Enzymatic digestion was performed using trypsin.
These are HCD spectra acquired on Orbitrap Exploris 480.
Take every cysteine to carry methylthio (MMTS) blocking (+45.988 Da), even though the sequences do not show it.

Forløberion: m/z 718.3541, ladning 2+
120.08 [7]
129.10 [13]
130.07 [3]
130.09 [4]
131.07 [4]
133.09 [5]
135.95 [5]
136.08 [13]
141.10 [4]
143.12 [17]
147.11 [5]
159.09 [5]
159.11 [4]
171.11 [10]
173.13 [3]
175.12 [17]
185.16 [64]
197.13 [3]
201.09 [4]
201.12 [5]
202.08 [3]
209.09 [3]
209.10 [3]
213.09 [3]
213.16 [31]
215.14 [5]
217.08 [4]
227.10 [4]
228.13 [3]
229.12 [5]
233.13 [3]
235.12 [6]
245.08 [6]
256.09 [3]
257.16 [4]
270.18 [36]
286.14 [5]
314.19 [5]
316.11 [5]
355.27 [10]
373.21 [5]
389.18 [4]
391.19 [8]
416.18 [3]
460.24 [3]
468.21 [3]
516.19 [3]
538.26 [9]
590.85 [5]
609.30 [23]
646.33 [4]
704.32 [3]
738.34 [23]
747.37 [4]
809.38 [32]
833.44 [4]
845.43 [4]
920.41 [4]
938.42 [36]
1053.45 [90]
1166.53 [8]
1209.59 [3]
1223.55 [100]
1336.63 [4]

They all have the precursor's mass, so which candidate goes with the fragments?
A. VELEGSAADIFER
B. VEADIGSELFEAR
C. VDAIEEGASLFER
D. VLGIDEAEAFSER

Final answer: D, VLGIDEAEAFSER.

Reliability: almost certain
Peak assignments:
175.12 y1
391.19 y3
538.26 y4
609.30 y5
738.34 y6
809.38 y7
938.42 y8
1053.45 y9
1166.53 y10
1223.55 y11
1336.63 y12
213.16 b2
270.18 b3
920.41 y8-H2O
185.16 a2
143.12 internal LG-CO
171.11 internal LG
201.09 internal EA
201.12 internal ID-CO
217.08 internal SE
229.12 internal ID
245.08 internal DE
286.14 internal GID
316.11 internal DEA
120.08 immonium F